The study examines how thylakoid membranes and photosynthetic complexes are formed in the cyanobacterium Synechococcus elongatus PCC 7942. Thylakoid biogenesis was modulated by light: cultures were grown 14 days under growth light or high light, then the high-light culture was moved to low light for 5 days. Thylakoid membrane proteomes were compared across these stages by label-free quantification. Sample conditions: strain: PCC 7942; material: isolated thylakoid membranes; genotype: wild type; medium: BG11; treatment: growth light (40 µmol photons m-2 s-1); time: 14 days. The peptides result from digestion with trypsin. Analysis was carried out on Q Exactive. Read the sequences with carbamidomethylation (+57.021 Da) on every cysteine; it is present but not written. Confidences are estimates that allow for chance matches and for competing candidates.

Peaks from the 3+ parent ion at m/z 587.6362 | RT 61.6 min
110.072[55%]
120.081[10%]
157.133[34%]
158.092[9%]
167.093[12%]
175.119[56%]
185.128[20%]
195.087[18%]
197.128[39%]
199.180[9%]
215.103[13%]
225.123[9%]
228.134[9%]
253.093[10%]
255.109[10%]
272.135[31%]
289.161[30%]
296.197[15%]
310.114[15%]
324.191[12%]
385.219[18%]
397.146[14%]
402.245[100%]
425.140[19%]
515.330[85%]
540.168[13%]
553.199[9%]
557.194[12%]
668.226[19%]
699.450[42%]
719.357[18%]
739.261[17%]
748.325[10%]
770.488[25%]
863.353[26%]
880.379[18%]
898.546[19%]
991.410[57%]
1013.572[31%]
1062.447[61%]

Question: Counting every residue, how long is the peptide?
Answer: It contains 16 residues.

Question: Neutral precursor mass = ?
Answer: 1759.887 Da, calculated as (m/z − 1.00728) × 3.

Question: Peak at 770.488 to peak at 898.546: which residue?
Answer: Gap of 128.058 observed, consistent with residue mass 128.059 for glutamine (Q).

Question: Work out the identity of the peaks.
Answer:
mz,ion
110.07,H immonium
157.13,int AL-CO
158.09,y_1-NH3
167.09,int GH-CO
175.12,y_1
185.13,int AL
195.09,int GH
197.13,a_2
215.10,int VD
225.12,b_2
228.13,int LN
253.09,int HD
272.14,y_2-NH3
289.16,y_2
296.20,a_3
310.11,int DGH
324.19,b_3
385.22,y_3-NH3
402.25,y_3
425.14,int DDGH
515.33,y_4
699.45,y_6
719.36,y_13++
748.33,b_7
770.49,y_7
863.35,b_8
898.55,y_8
991.41,b_9
1013.57,y_9
1062.45,b_10

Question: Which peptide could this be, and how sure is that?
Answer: (-17.03)-QLVDDGHDQALAILNR, 99%

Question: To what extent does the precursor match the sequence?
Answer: Using the theoretical m/z of 587.6357, one obtains an error of +0.8 ppm.

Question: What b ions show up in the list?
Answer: b2, b3, b7, b8, b9 and b10.